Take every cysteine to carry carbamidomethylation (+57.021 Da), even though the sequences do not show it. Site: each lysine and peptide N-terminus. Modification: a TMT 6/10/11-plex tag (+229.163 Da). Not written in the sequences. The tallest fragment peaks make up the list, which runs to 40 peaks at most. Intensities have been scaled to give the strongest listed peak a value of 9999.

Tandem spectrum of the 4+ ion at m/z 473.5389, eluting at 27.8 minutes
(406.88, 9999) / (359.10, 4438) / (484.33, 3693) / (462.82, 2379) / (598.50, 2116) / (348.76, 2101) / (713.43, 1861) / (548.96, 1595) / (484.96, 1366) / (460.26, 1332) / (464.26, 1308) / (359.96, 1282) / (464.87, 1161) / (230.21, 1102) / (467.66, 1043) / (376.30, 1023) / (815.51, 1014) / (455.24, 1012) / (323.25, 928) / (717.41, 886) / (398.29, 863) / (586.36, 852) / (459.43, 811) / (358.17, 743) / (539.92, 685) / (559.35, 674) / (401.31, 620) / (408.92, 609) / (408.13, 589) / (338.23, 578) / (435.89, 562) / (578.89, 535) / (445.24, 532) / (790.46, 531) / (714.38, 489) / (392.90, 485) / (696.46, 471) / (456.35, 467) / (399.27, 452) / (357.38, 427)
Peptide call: TEVHVEPHKK, 0.99
Modified residues: only the fixed ones | Calculated mass: 1890.1296 Da | Precursor mass error: -1.6 ppm | Share of listed intensity explained: 33% | Cleavages seen: 7 of 9 | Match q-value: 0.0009 | Protein: Ubiquitin-associated and SH3 domain-containing protein B (UBASH3B, Q8TF42) | Position in protein: 200-209
Fragment ions: 376.30 y1, 435.89 y3 2+, 484.33 y4 2+, 548.96 y5 2+, 598.50 y6 2+, 460.26 b2, 559.35 b3, 696.46 b4, 348.76 b4 2+, 398.29 b5 2+, 462.82 b6 2+, 539.92 y5-H2O 2+

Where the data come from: Derived from Homo sapiens. Sample details: fraction: 2. The peptides come from proteins digested with trypsin. The measurements used Orbitrap Fusion Lumos as the mass spectrometer and CID for fragmentation. Fragment masses are of low resolution, good to about 0.5 m/z.